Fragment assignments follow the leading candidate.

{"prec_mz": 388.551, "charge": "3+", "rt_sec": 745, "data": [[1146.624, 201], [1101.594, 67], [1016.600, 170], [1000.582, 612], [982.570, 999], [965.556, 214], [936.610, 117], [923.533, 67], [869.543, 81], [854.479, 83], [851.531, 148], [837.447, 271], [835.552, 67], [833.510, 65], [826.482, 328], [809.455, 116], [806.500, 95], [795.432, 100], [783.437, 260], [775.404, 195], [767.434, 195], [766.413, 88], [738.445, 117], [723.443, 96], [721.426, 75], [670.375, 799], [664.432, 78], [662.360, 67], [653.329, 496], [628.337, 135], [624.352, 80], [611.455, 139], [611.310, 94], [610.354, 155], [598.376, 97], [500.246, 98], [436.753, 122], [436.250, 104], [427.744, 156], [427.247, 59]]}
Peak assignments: {"y7^2+": 427.247, "a7": 826.482, "b7": 854.479, "b8-NH3": 965.556, "b8": 982.570, "y8": 1016.600}
Best hit: FYILIFGKY, 0.75; else RIREDIAKY, 0.10
Precursor neutral mass: 1162.631 Da

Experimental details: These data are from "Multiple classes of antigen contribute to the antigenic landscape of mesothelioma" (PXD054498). The sample is from Homo sapiens. Conditions of this sample: material: pleural effusion cells; clinical group: epithelioid malignant pleural mesothelioma; extract: HLA class I peptides (W6/32 immunoprecipitation). Undigested sample; no protease applied. The instrument in this experiment was Bruker Daltonics timsTOF series.